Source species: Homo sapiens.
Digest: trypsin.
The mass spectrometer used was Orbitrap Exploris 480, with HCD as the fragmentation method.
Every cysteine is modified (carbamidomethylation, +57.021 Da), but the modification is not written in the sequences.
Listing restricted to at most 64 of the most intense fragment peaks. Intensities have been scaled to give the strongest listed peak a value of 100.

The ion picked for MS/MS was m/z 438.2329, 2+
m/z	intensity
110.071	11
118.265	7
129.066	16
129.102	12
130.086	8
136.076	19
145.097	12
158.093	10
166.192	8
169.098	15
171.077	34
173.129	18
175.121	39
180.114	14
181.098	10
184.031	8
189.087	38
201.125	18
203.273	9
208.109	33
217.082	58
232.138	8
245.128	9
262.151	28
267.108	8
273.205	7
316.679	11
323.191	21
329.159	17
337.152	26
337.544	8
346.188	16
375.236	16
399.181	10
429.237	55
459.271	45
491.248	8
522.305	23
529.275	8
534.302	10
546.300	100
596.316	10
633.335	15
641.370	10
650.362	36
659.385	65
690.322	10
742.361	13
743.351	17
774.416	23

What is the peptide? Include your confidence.
* TDLSINGR | 99%

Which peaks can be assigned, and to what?
175.121 is y1; 232.138 is y2; 346.188 is y3; 459.271 is y4; 546.300 is y5; 659.385 is y6; 774.416 is y7; 217.082 is b2; 158.093 is y1-NH3; 329.159 is y3-NH3; 529.275 is y5-NH3; 641.370 is y6-H2O; 399.181 is b4-H2O; 189.087 is a2; 173.129 is int. LS-CO; 201.125 is int. LS; 429.237 is int. DLSI

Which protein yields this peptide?
Cubilin (CUBN, O60494), residues 1490 to 1497.

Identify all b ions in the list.
b2.

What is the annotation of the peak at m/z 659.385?
The ion y6 accounts for m/z 659.385: the last 6 residues (LSINGR), charge 1+.

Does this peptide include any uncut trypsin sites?
The peptide contains none.